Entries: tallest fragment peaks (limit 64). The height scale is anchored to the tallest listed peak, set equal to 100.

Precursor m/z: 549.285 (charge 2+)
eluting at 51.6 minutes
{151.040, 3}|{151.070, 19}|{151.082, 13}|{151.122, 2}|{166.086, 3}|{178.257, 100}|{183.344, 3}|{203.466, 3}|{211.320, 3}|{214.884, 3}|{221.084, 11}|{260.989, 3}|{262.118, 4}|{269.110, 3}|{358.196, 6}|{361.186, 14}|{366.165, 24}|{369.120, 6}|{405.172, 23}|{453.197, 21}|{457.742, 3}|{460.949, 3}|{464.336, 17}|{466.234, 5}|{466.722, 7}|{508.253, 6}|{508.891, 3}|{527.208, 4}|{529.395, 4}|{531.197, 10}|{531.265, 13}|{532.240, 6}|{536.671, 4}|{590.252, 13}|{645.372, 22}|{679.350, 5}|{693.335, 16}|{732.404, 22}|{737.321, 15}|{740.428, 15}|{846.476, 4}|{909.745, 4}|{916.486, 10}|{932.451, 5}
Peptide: IRFEVSPSY
Conf.: 98%
Molecular formula: C51H76N12O15
Matched intensity: 22%
Bond coverage: 4 of 8
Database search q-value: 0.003
Species: Homo sapiens
Precursor neutral mass: 1096.555 Da
Fragment matches:
366.165: y(3)
645.372: b(5)
732.404: b(6)
453.197: y(4)
916.486: b(8)
358.196: b(6)-NH3++
269.110: y(2)

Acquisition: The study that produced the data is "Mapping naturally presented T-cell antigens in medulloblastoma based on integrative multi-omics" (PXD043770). Organism of origin: Homo sapiens. Which protease was used? None; the peptides were measured undigested. Precursors were fragmented using CID; instrument: Orbitrap Fusion Lumos.